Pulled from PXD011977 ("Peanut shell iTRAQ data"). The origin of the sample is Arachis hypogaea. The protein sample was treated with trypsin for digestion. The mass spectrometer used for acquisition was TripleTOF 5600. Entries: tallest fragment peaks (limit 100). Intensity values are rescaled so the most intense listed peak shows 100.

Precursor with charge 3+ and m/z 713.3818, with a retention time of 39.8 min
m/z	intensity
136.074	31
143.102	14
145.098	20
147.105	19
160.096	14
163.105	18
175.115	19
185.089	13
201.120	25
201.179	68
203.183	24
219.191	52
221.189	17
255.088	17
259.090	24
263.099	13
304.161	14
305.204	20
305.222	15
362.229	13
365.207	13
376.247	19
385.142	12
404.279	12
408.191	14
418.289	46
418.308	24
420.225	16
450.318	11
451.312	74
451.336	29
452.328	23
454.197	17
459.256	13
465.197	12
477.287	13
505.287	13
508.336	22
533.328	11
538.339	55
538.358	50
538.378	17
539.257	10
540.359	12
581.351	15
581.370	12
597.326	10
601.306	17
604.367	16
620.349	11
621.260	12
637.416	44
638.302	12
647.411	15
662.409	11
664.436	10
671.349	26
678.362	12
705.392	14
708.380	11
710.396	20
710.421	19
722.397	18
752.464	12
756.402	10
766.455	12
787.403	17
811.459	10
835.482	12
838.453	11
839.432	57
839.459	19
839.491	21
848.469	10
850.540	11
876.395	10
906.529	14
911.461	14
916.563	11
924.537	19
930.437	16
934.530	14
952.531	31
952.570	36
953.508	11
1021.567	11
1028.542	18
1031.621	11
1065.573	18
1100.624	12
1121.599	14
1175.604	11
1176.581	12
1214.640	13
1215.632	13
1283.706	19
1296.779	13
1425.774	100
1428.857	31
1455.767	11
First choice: (itraq8)-LYEELFDGTEVSK(itraq8)
Confidence in the match: confident
Elemental formula: C83[13C]14H152N20[15N]2O31
Calculated mass: 2137.1404 Da
Explained intensity: 22%
Backbone bonds with an ion: 10 of 12
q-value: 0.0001
Neutral mass: 2137.124 Da
Matched peaks: 136.074: imm. Y; 418.289: b1; 451.312: y1; 538.358: y2; 581.351: b2; 637.416: y3; 710.396: b3; 766.455: y4; 839.432: b4; 906.529: y6-H2O; 924.537: y6; 934.530: b5-H2O; 952.531: b5; 1214.640: b7